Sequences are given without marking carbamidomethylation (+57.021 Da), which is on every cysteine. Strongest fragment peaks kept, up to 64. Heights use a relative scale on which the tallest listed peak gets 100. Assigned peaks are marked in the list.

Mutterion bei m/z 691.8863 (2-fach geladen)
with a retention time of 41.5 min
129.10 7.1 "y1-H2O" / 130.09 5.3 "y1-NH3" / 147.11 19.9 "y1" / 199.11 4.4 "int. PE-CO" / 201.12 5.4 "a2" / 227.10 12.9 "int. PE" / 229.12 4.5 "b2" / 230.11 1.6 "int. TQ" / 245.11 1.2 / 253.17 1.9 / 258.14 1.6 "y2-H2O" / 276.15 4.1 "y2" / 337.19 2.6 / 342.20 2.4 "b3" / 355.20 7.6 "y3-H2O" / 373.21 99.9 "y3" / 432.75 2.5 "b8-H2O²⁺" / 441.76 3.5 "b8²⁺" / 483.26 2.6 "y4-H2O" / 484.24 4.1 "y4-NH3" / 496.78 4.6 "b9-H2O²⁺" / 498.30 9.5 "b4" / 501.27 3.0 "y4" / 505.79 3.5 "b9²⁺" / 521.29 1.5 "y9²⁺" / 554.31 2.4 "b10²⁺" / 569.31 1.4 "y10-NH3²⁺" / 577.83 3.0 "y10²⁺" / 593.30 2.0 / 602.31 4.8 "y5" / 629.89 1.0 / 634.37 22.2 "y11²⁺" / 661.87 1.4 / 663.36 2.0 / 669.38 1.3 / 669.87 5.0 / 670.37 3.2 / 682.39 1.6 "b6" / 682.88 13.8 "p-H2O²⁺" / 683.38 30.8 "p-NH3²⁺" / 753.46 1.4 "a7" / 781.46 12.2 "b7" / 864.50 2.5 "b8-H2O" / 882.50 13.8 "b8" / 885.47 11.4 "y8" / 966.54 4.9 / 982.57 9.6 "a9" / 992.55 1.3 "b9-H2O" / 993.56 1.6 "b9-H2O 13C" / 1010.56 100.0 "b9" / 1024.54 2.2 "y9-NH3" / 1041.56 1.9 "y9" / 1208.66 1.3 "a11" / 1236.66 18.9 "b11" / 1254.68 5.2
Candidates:
* DLIRPSVTQPEK (99%)
Modifications: none
Chemical formula: C60H103N17O20
Error: +1.1 ppm
Matched intensity: 94%
Cleavages seen: 10 of 11
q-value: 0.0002
Protein's organism: Schizosaccharomyces pombe
Residues whose order the peaks leave open: P5-S6

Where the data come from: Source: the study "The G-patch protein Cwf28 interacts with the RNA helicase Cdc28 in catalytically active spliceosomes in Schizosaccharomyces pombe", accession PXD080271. The biological material was derived from Schizosaccharomyces pombe. Sample details: strain: h- cwf28-TAP::KanMX4; genotype: Cwf28 C-terminally TAP-tagged; material: tandem affinity purification eluate from cells; treatment: bait: Cwf28-TAP; medium: YE + 5S, 32 °C; extract: tandem affinity purification, tryptic digest. Proteolysis: trypsin. The spectra come from LTQ Orbitrap Elite, and fragmentation was by HCD.